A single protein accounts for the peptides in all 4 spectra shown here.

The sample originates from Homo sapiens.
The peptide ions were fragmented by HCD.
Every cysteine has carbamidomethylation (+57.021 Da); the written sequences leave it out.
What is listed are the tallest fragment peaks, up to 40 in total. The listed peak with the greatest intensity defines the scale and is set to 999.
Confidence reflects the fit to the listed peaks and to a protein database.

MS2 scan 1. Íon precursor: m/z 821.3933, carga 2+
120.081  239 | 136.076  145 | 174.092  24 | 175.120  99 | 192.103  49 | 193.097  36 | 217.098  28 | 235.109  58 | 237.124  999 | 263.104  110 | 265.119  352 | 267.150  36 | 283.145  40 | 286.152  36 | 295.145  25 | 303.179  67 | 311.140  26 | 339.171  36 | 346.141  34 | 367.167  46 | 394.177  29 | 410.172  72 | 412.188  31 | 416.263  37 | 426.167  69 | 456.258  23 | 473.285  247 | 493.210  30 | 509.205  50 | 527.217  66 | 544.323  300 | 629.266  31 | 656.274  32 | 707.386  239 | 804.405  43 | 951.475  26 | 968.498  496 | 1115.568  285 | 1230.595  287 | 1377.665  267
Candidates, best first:
#1 TYFDFFNYAGLQR 99%
Marked peaks: 237.124 (a2) | 968.498 (y8) | 265.119 (b2) | 544.323 (y5) | 1230.595 (y10) | 1115.568 (y9) | 1377.665 (y11) | 473.285 (y4) | 120.081 (immonium F) | 707.386 (y6) | 136.076 (immonium Y) | 263.104 (FD internal) | 175.120 (y1) | 410.172 (FDF internal) | 426.167 (YFD internal) | 303.179 (y2) | 527.217 (b4) | 235.109 (YA internal) | 509.205 (b4-H2O) | 804.405 (y7-NH3) | 283.145 (YF-CO internal) | 416.263 (y3) | 286.152 (y2-NH3) | 267.150 (FF-CO internal) | 656.274 (b5-H2O) | 412.188 (b3) | 394.177 (b3-H2O) | 311.140 (YF internal) | 951.475 (y8-NH3) | 295.145 (FF internal) | 456.258 (y4-NH3)

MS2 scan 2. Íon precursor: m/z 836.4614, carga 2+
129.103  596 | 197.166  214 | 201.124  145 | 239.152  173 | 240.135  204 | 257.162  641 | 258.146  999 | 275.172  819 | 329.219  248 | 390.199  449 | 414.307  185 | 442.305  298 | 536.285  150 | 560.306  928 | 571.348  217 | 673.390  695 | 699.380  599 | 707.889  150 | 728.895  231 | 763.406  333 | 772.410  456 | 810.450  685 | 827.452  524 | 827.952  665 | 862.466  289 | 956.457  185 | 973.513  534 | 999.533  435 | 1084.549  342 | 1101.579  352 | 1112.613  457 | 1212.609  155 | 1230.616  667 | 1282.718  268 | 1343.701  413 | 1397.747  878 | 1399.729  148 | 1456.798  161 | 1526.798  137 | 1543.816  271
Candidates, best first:
#1 KSLLEQYHLGLDQK 99%
Marked peaks: 258.146 (y2-NH3) | 560.306 (y5) | 1397.747 (b12) | 275.172 (y2) | 673.390 (y6) | 810.450 (y7) | 1230.616 (y10) | 827.952 (prec-NH3 2+) | 257.162 (y2-H2O) | 699.380 (b12 2+) | 129.103 (y1-H2O) | 973.513 (y8) | 827.452 (prec-H2O 2+) | 1112.613 (b9) | 772.410 (y13 2+) | 390.199 (y3) | 999.533 (b8) | 1343.701 (y11) | 1101.579 (y9) | 1084.549 (y9-NH3) | 763.406 (b13 2+) | 442.305 (b4) | 862.466 (b7) | 1543.816 (y13) | 1282.718 (b11) | 329.219 (b3) | 728.895 (y12 2+) | 571.348 (b5) | 414.307 (a4) | 1212.609 (y10-H2O) | 201.124 (SL internal) | 1526.798 (y13-NH3)

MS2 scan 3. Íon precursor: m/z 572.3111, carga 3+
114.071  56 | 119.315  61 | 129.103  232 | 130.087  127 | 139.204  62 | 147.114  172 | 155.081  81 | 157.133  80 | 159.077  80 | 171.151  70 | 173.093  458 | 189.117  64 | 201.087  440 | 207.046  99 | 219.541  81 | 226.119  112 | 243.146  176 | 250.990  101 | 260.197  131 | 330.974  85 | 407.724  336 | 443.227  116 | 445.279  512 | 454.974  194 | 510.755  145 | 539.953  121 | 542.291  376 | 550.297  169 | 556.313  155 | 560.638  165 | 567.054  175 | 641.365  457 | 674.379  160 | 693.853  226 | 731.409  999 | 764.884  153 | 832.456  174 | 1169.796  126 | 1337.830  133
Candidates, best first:
#1 AENKVVANGTGTQGQLK 99%
Marked peaks: 731.409 (y7) | 445.279 (y4) | 173.093 (a2) | 641.365 (b6) | 201.087 (b2) | 542.291 (b5) | 407.724 (y8-H2O 2+) | 129.103 (y1-H2O) | 243.146 (NK internal) | 832.456 (y8) | 147.114 (y1) | 556.313 (y5-NH3) | 260.197 (y2) | 130.087 (y1-NH3) | 443.227 (b4) | 159.077 (GT internal)

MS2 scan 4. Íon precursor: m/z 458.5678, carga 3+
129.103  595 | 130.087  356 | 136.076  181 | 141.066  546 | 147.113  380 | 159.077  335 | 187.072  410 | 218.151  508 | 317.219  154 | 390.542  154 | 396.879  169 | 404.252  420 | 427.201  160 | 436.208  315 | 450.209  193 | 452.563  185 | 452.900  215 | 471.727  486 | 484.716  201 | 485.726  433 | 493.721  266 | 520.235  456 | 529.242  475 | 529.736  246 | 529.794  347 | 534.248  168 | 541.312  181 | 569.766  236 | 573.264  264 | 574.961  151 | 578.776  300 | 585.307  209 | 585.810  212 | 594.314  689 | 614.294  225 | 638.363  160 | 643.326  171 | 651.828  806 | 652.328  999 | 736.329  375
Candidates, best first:
#1 AN[Deamidated]ETRYPHSVAK 99%
Marked peaks: 652.328 (y11 2+ iso1) | 651.828 (y11 2+) | 594.314 (y10 2+) | 129.103 (y1-H2O) | 218.151 (y2) | 529.242 (b9 2+) | 520.235 (b9-H2O 2+) | 485.726 (b8 2+) | 404.252 (y4) | 187.072 (b2) | 147.113 (y1) | 736.329 (b6) | 130.087 (y1-NH3) | 529.794 (y9 2+) | 159.077 (a2) | 578.776 (b10 2+) | 573.264 (b5) | 569.766 (b10-H2O 2+) | 614.294 (b11 2+) | 452.900 (prec-H2O 3+ iso1) | 585.810 (y10-H2O 2+ iso1) | 585.307 (y10-H2O 2+) | 452.563 (prec-H2O 3+) | 541.312 (y5) | 136.076 (immonium Y) | 638.363 (y6) | 317.219 (y3)

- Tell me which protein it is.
  Beta-glucuronidase (GUSB, P08236).

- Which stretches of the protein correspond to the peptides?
  TYFDFFNYAGLQR (204-216), AENKVVANGTGTQGQLK (265-281), KSLLEQYHLGLDQK (563-576), ANETRYPHSVAK (630-641).

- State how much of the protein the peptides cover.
  Coverage: 56 of 651 residues, 9%.